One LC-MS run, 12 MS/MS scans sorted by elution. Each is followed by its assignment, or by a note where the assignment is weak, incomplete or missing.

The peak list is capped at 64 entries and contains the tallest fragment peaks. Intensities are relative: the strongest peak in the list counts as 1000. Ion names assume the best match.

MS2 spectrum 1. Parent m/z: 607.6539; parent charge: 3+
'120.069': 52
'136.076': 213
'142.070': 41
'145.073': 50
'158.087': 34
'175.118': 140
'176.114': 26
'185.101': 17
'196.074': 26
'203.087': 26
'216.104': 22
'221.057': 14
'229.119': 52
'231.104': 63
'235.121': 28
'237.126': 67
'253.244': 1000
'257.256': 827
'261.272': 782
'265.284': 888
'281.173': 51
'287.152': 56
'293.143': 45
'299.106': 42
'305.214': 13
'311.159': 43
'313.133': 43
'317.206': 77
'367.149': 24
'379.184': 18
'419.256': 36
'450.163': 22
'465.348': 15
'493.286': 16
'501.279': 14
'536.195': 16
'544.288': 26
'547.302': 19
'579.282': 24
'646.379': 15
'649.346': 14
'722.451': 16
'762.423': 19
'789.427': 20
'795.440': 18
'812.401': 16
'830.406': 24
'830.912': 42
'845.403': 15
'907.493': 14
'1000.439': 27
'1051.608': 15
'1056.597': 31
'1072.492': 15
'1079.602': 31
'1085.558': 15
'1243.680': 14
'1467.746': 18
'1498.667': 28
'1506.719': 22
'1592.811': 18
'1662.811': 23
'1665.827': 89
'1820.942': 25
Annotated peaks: 136.076: immonium Y, 175.118: y1, 305.214: intact tag, 419.256: b1, 579.282: b2, 722.451: y3, 1000.439: b5, 1079.602: y6, 1820.942: prec
Sequences that fit: {"(+304.21)-NC(+57.02)YEEVK(+304.21)DR": "fair"}

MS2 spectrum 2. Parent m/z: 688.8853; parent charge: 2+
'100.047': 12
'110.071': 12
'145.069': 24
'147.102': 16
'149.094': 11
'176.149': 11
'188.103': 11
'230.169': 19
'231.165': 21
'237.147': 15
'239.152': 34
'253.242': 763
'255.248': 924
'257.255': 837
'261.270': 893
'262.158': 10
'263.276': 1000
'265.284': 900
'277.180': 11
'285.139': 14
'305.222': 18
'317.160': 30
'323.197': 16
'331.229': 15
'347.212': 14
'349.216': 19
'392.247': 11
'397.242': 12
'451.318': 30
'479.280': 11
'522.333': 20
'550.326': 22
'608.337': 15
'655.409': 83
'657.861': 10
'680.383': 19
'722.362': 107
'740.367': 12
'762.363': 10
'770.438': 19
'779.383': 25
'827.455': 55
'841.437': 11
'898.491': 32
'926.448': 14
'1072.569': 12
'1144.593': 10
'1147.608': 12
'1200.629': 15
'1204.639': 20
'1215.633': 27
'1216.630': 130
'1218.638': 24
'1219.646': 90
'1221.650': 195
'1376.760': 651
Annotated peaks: 392.247: b1, 451.318: y1, 479.280: b2, 655.409: y3, 722.362: b5, 770.438: y4, 779.383: b6, 827.455: y5, 898.491: y6, 926.448: b7, 1376.760: prec
Sequences that fit: {"(+304.21)-SSAGDGFK(+304.21)": "good"}
Mods: a TMTpro tag on the N-terminus and a TMTpro tag on K8; Share of listed intensity explained: 14%; Cleavages seen: 7 of 7

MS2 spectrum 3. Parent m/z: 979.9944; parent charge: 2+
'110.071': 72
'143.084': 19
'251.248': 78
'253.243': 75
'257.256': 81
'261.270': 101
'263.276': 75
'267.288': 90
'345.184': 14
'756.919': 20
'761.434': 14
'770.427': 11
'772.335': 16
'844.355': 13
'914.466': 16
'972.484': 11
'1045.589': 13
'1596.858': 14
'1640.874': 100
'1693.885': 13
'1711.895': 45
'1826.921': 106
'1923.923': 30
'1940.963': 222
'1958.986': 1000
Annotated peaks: 110.071: immonium H, 761.434: b4, 770.427: b13^2+, 772.335: y7, 1045.589: b8, 1640.874: b14, 1693.885: b15-H2O, 1711.895: b15, 1826.921: b16, 1958.986: prec
Sequences that fit: {"(+304.21)-QLSQAAAAAATNHTADN": "good"}
Mods: a TMTpro tag on the N-terminus; Share of listed intensity explained: 62%; Cleavages seen: 7 of 16

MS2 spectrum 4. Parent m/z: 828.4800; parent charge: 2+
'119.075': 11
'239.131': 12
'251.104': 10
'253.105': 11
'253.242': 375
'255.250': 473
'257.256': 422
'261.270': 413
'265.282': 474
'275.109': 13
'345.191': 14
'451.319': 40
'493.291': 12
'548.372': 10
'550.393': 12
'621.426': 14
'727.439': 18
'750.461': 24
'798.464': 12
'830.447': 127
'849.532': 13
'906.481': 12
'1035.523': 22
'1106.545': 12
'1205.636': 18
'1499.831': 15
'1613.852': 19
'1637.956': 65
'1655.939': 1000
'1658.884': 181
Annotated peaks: 451.319: y1, 493.291: b2, 550.393: y2, 621.426: y3, 750.461: y4, 849.532: y5, 906.481: b6, 1035.523: b7, 1106.545: b8, 1205.636: b9, 1655.939: prec
Sequences that fit: {"(+304.21)-STANEVEAVK(+304.21)": "good"}
Mods: a TMTpro tag on the N-terminus and a TMTpro tag on K10; Share of listed intensity explained: 31%; Cleavages seen: 6 of 9

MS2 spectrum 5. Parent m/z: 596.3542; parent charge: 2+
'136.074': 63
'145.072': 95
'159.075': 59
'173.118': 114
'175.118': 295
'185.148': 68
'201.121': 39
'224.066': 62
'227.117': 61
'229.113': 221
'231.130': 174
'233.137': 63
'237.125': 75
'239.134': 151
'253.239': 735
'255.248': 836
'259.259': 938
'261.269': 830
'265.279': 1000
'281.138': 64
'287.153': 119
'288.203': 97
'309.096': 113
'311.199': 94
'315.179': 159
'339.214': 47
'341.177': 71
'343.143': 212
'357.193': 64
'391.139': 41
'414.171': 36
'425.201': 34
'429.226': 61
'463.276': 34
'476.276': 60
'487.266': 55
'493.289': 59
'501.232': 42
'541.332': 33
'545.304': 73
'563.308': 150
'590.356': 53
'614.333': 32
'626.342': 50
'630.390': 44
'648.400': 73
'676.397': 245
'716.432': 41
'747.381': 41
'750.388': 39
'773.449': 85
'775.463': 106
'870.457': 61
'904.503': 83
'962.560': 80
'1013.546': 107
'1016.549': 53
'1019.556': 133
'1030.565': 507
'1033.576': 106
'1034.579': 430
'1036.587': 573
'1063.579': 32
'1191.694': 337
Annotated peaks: 175.118: y1, 288.203: y2, 476.276: b2, 545.304: b3-H2O, 563.308: b3, 648.400: a4, 676.397: b4, 716.432: y6, 773.449: y7, 775.463: b5, 904.503: b6, 1191.694: prec
Sequences that fit: {"(+304.21)-NGSLVEIR": "good"}
Mods: a TMTpro tag on the N-terminus; Share of listed intensity explained: 15%; Cleavages seen: 7 of 7

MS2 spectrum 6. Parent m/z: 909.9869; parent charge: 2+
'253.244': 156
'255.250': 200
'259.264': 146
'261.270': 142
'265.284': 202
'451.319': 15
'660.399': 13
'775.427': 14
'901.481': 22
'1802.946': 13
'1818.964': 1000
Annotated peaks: 451.319: y1, 660.399: b3, 775.427: b4, 901.481: prec-NH3^2+, 1818.964: prec
Sequences that fit: {"(+304.21)-QNIDC(+57.02)GGGYVK(+304.21)": "good"}
Mods: a TMTpro tag on the N-terminus, carbamidomethylation on C5 and a TMTpro tag on K11; Share of listed intensity explained: 55%; Cleavages seen: 3 of 10

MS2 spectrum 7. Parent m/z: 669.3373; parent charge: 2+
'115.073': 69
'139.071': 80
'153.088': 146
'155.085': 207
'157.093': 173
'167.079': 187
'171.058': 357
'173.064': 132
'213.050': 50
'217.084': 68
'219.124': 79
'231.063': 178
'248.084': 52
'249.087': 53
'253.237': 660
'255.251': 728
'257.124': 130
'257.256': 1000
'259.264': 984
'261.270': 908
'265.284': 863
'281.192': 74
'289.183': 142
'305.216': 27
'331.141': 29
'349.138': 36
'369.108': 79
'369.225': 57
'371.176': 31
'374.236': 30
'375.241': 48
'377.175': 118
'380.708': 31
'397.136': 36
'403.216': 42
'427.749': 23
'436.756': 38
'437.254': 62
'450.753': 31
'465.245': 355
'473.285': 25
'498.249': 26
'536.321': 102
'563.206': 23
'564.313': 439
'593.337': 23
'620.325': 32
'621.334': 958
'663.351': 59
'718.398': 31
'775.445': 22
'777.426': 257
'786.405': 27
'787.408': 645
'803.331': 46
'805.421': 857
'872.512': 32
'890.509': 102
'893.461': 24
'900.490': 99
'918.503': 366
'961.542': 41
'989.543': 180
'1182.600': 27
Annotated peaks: 231.063: y2-NH3, 248.084: y2, 305.216: intact tag, 349.138: y3, 437.254: a1, 465.245: b1, 536.321: a2, 564.313: b2, 593.337: a3, 621.334: b3, 777.426: a5, 787.408: b5-H2O, 805.421: b5, 890.509: a6, 900.490: b6-H2O, 918.503: b6, 961.542: a7, 989.543: b7
Sequences that fit: {"(+304.21)-C(+57.02)VGPSLATDN": "firm"}
Mods: a TMTpro tag on the N-terminus and carbamidomethylation on C1; Share of listed intensity explained: 37%; Cleavages seen: 7 of 9

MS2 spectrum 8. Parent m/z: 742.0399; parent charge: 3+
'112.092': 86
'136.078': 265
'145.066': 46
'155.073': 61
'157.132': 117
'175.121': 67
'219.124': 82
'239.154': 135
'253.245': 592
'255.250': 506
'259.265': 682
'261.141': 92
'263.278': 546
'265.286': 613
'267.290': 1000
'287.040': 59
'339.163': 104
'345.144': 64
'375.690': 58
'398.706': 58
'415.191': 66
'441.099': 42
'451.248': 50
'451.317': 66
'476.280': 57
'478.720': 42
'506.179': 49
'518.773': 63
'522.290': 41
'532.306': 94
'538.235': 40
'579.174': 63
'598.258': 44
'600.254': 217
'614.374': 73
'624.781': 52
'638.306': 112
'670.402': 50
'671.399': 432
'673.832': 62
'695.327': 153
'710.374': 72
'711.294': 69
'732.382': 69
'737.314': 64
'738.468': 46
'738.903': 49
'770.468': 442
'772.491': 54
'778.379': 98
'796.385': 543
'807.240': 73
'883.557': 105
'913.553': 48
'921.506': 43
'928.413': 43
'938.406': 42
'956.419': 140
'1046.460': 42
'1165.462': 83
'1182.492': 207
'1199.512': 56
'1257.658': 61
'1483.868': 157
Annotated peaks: 136.078: immonium Y, 451.317: y1, 614.374: y2, 638.306: b3, 671.399: y3, 695.327: b4, 732.382: b5-CH4SO, 770.468: y4, 778.379: b5-H2O, 796.385: b5, 883.557: y5, 928.413: a6, 938.406: b6-H2O, 956.419: b6, 1182.492: b8-NH3, 1199.512: b8
Sequences that fit: {"(+304.21)-M(+15.99)ADGTC(+57.02)QDAAIVGYK(+304.21)": "good"}
Mods: a TMTpro tag on the N-terminus, oxidation on M1, carbamidomethylation on C6 and a TMTpro tag on K15; Share of listed intensity explained: 29%; Cleavages seen: 10 of 14

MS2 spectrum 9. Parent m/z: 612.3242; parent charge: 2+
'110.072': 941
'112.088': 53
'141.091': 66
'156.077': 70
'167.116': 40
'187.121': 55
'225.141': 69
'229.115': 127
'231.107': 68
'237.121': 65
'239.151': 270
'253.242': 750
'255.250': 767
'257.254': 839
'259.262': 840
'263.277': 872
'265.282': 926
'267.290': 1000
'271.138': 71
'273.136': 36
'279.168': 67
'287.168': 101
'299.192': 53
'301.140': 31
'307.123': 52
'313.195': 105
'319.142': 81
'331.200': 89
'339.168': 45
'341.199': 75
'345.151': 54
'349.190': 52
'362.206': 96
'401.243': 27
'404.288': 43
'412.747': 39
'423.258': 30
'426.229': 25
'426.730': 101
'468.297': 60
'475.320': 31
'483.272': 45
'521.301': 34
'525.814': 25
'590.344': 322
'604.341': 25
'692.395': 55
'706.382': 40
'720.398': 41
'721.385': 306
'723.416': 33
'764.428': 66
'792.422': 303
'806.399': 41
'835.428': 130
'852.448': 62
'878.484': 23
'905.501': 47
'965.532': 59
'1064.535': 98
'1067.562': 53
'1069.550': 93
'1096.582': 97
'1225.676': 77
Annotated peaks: 110.072: immonium H, 319.142: y2, 404.288: b1, 475.320: b2, 590.344: b3, 721.385: b4, 764.428: a5, 792.422: b5, 905.501: b6
Sequences that fit: {"(+304.21)-VADMALHY": "tentative"}

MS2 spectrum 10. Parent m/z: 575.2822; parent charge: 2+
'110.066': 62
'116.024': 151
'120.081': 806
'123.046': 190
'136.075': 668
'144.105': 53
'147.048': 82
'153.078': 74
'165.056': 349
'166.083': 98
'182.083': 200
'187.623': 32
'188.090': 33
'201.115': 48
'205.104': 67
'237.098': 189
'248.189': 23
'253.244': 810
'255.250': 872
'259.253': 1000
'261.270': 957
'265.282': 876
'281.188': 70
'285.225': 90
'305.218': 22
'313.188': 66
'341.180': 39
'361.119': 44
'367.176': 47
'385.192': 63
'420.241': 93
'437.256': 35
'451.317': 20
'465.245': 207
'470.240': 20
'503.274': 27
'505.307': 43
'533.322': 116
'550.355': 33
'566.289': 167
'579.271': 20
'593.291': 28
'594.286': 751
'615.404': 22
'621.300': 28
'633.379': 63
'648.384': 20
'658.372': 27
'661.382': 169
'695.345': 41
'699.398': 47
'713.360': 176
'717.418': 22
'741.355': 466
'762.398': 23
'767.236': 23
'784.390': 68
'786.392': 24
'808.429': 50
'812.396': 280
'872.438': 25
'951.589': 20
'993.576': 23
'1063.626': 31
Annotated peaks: 120.081: immonium F, 136.075: immonium Y, 182.083: y1, 437.256: a1, 465.245: b1, 566.289: a2, 594.286: b2, 713.360: a3, 741.355: b3, 812.396: b4
Sequences that fit: {"(+304.21)-C(+57.02)EFAVGY": "good"}
Mods: a TMTpro tag on the N-terminus and carbamidomethylation on C1; Share of listed intensity explained: 33%; Cleavages seen: 5 of 6

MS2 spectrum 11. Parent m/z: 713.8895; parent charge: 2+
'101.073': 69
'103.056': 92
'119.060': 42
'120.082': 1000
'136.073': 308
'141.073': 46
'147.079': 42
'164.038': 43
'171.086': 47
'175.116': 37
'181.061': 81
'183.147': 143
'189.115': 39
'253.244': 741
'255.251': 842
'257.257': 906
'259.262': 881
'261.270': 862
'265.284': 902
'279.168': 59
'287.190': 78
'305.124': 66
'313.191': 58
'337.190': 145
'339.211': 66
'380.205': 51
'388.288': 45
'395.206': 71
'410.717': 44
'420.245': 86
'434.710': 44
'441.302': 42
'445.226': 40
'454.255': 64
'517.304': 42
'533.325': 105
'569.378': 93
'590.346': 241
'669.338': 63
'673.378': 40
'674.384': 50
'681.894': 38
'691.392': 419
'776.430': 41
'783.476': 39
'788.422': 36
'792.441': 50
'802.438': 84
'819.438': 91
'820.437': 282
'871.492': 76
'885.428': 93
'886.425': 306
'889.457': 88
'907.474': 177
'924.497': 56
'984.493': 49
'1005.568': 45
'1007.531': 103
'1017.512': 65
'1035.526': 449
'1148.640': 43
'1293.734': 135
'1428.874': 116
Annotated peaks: 120.082: immonium F, 279.168: y2, 420.245: b1, 533.325: b2, 590.346: b3, 673.378: b4-H2O, 691.392: b4, 792.441: a5, 820.437: b5, 889.457: b6-H2O, 907.474: b6, 1007.531: y9, 1017.512: b7-H2O, 1035.526: b7
Sequences that fit: {"(+304.21)-DLGTESQIFI": "firm"}
Mods: a TMTpro tag on the N-terminus; Share of listed intensity explained: 27%; Cleavages seen: 8 of 9

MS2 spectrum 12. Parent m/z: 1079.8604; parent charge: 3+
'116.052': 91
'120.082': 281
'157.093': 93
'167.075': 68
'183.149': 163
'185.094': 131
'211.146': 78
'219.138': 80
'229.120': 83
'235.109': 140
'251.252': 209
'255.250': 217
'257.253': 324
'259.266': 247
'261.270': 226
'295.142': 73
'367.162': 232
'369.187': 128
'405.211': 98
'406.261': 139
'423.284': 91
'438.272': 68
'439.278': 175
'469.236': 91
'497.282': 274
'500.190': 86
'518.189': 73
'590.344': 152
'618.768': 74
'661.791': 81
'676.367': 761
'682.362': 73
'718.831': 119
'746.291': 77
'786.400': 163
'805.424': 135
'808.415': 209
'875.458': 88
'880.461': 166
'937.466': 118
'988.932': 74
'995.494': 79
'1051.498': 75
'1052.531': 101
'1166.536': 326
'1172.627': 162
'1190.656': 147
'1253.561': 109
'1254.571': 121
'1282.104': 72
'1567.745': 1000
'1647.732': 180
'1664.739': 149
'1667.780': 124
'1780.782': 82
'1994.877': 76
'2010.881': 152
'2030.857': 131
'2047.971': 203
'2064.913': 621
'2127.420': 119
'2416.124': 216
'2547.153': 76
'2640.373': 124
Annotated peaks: 120.082: immonium F, 367.162: y3, 406.261: b1, 438.272: int(QPLV), 590.344: b3, 676.367: y6, 786.400: y7-H2O, 808.415: b5, 875.458: y8, 937.466: b6, 1051.498: b7, 1166.536: b8, 1172.627: y11, 1253.561: b9, 1254.571: b9 isotope, 1567.745: b12, 1664.739: b13-H2O, 1994.877: b16, 2416.124: b21-H2O
Sequences that fit: {"(+304.21)-TPSSMENDSSNLDPSQAPSLAQPLVFSN": "good"}
Mods: a TMTpro tag on the N-terminus; Share of listed intensity explained: 42%; Cleavages seen: 13 of 27

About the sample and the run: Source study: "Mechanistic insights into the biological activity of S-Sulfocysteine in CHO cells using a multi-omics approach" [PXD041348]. The sample is from Cricetulus griseus. Sample conditions: run type: fraction series; strain: CHO-K1 GS; material: cells; extract: tryptic peptides, high pH reversed-phase fraction; fraction: fraction 2. Protease used: trypsin. Recorded on timsTOF Pro.